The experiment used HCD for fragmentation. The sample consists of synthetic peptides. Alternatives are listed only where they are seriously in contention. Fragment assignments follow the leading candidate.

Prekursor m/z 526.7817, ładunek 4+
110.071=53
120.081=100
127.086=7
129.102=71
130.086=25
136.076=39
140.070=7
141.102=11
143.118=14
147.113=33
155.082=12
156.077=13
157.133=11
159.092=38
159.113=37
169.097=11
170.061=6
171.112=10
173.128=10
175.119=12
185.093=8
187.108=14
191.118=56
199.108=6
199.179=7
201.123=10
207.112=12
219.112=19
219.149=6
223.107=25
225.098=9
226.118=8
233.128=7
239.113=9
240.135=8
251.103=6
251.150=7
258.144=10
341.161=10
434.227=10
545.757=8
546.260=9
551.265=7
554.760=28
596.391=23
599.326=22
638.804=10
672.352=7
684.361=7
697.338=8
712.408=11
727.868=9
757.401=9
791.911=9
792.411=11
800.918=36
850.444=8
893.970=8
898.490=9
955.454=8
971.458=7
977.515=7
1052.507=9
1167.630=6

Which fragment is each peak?
y1 +K (147.113), y4 +TGE (434.227), y6 +IH (684.361), y8 +HR (977.515), y11^2+ +TQH (672.352), y13^2+ +GL (757.401), y14^2+ +S (800.918), y15^2+ +V (850.444), y16^2+ +S (893.970), b2 +AF (219.112), y1-18 (129.102), y1-17 (130.086), y2-18 (258.144), y14-18^2+ (791.911), y14-17^2+ (792.411), a2 (191.118), immonium H (110.071), immonium F (120.081)

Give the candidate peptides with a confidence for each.
AFVSVSGLTQHHRIHTGEK (99%)

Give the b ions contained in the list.
b2.

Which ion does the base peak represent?
The ion immonium F accounts for m/z 120.081: the immonium ion of phenylalanine.

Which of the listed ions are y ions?
y1, y4, y6, y8, y11, y13, y14, y15 and y16.